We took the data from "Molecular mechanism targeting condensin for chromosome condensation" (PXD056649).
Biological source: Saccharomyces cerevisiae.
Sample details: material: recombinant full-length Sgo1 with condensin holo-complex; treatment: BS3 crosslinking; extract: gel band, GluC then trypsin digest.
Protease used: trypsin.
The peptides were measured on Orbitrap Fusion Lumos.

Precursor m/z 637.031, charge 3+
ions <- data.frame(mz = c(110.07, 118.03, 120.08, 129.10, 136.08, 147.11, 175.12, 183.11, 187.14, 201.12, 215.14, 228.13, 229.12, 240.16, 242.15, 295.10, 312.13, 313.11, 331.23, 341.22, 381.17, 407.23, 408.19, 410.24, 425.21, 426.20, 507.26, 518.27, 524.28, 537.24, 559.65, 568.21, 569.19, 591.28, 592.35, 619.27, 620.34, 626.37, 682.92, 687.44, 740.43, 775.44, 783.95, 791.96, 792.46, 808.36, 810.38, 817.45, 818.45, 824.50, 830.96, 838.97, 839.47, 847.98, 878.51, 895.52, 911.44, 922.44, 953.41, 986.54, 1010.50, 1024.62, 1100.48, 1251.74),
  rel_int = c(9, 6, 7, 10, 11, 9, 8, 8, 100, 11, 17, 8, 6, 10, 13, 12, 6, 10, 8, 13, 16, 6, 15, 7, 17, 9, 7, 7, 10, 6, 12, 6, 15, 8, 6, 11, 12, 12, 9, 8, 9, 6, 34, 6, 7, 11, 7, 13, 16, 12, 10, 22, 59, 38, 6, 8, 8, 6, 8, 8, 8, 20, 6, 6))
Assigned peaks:
147.11	y1
331.23	y3
687.44	y6
824.50	y7
1024.62	y9
1251.74	y11
626.37	y11++
682.92	y12++
740.43	y13++
783.95	y14++
847.98	y15++
215.14	b2
129.10	y1-H2O
201.12	y2-NH3
775.44	y14-NH3++
838.97	y15-H2O++
839.47	y15-NH3++
895.52	y16-H2O++
187.14	a2
228.13	internal-LN
229.12	internal-DL
242.15	internal-IQ
341.22	internal-LNL
110.07	immonium H
Candidate: TIQSDLNLSLHKLDLAK (0.99)
Modifications: none
Elemental formula: C84H145N23O27
Share of listed intensity explained: 55%
Bond coverage: 10 of 16
From protein: Structural maintenance of chromosomes protein 2 (SMC2, P38989)
Residues: 716-732
Species: Saccharomyces cerevisiae